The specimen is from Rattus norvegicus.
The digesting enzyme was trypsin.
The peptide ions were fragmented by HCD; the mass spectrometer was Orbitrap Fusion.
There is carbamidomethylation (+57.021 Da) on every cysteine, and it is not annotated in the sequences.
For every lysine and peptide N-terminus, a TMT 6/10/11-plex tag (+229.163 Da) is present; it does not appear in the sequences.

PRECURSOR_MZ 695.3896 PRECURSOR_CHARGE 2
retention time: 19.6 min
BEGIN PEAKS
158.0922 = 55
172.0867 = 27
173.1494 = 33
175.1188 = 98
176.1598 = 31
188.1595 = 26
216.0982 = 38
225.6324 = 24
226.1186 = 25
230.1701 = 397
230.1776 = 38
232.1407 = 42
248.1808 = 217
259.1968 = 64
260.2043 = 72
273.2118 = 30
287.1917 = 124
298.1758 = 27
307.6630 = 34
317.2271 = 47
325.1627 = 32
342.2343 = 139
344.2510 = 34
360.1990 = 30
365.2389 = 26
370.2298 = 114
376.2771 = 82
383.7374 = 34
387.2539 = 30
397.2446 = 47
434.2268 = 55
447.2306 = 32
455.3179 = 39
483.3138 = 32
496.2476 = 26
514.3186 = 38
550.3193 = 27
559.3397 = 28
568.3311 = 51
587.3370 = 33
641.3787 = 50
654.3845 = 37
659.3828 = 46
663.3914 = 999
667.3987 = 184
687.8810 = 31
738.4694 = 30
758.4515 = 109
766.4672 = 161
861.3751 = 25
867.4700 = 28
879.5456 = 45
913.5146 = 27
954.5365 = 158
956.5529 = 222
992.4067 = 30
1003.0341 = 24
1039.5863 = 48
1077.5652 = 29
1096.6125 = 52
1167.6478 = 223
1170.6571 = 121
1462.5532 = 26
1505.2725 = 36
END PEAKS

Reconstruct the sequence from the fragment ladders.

Neutral precursor mass: 1388.765 Da, from m/z 695.3896 at charge 2+.

y series, read from the C-terminus, beginning at water plus a proton (19.018):
y1 175.1188: +156.1010 = R
y2 232.1407: +57.0219 = G
y3 360.1990: +128.0583 = Q
y4 447.2306: +87.0316 = S
y6 659.3828: +212.1522 = a gap (could be L/I + V, in either order)
y7 758.4515: +99.0687 = V
y9 956.5529: +198.1014 = a gap (could be P + T, in either order)
Gap between the last y ion and the whole peptide (MH+): 433.22 = a gap (could be G + M(+15.99), after taking off the terminal +229.16, in either order)

The b series goes from the N-terminus, and its starting value is a proton (1.007):
b1 287.1917: +286.1844 = G with the terminal +229.16
b2 434.2268: +147.0351 = M(+15.99)

Putting the steps together: GM[+15.9949][gap 198.1014]V[gap 212.1522]SQGR. This is not a full sequence.

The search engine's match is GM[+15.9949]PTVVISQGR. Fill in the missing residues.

Gap 198.1014 -> PT (198.100)
Gap 212.1522 -> VI (212.152)
The peptide's calculated mass is 1388.765 Da.

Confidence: 0.99
Identified fragments: parent-CH4SO++ 663.3914, tag ion 230.1701, y9 956.5529, b5-CH4SO 667.3987, b6-CH4SO 766.4672, b1 287.1917, b2-CH4SO 370.2298, y7 758.4515, y1 175.1188, a1 259.1968, b2 434.2268, y1-NH3 158.0922, b4-CH4SO 568.3311, y6-H2O 641.3787, y10-CH4SO 1039.5863, y6 659.3828, b7-CH4SO 879.5456, y2 232.1407, y4 447.2306, y3 360.1990